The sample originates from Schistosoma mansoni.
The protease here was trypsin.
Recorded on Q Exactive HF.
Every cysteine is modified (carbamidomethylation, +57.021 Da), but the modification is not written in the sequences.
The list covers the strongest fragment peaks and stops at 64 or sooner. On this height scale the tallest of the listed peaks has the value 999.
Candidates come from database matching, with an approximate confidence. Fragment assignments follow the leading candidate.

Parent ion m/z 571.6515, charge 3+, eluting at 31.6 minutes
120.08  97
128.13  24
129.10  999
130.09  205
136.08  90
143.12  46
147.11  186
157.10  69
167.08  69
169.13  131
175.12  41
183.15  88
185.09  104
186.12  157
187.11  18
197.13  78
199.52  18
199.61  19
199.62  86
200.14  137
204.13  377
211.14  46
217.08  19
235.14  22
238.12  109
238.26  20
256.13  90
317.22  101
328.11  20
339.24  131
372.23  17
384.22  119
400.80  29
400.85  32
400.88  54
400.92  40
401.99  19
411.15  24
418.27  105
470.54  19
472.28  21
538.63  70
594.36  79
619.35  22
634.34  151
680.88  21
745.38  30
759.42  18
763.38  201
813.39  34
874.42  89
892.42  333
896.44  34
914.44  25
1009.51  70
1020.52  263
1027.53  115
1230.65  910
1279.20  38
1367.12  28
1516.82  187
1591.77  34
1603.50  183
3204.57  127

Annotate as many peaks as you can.
129.10 (y1-H2O), 130.09 (y1-NH3), 147.11 (y1), 157.10 (PS-CO internal), 167.08 (PS-H2O internal), 169.13 (a2), 183.15 (PI-CO internal), 185.09 (PS internal), 186.12 (y2-H2O), 187.11 (y2-NH3), 197.13 (b2), 200.14 (AK internal), 204.13 (y2), 211.14 (PI internal), 217.08 (ES internal), 238.12 (PSA-H2O internal), 256.13 (PSA internal), 317.22 (y3), 339.24 (KPI internal), 384.22 (PSAK internal), 418.27 (y4), 538.63 (y15 3+), 594.36 (PSAKPI internal), 634.34 (y6), 745.38 (y7-H2O), 763.38 (y7), 874.42 (y8-H2O), 892.42 (y8), 1020.52 (y9), 1230.65 (y11), 1516.82 (y14)

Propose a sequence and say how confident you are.
  VPSAKPIKEESETIGK - high